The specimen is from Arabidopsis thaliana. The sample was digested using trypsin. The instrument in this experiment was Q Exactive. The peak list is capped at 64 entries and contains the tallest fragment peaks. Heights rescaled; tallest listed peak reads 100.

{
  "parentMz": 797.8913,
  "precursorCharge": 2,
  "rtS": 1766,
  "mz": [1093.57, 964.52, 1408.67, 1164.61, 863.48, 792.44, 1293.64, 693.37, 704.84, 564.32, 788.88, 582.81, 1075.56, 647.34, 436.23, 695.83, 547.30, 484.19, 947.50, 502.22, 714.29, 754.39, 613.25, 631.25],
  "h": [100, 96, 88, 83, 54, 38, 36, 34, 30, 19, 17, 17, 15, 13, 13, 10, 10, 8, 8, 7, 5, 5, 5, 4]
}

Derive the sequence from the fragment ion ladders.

Precursor m/z = 797.8913, charge = 2+, neutral mass = 1593.768 Da.

For the y series, read from the C-terminus and start from water plus a proton (19.018):
y(n) 436.23: +417.21 = residues left unassigned
y(n) 564.32: +128.09 = K
y(n) 693.37: +129.05 = E
y(n) 792.44: +99.07 = V
y(n) 863.48: +71.04 = A
y(n) 964.52: +101.04 = T
y(n) 1093.57: +129.05 = E
y(n) 1164.61: +71.04 = A
y(n) 1293.64: +129.03 = E
y(n) 1408.67: +115.03 = D
How far from the last y ion to MH+? 186.11 = a gap (could be S + V, in either order)

b ions read from the N-terminal end; the starting point is a proton (1.007):
b(n) 502.22: +501.21 = residues left unassigned
b(n) 631.25: +129.03 = E

From these steps alone: [gap 186.11]DEAETAVEK[gap 417.21].

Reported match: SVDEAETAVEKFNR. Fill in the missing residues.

SV weighs 186.100, for the gap of 186.11.
FNR weighs 417.212, for the gap of 417.21.
The peptide's calculated mass is 1593.763 Da.

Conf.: 0.99
Identified fragments:
- 436.23: y3
- 502.22: b5
- 564.32: y4
- 582.81: y10^2
- 613.25: b6-H2O
- 631.25: b6
- 647.34: y11^2
- 693.37: y5
- 695.83: y12-H2O^2
- 704.84: y12^2
- 714.29: b7-H2O
- 788.88: prec-H2O^2
- 792.44: y6
- 863.48: y7
- 947.50: y8-NH3
- 964.52: y8
- 1075.56: y9-H2O
- 1093.57: y9
- 1164.61: y10
- 1293.64: y11
- 1408.67: y12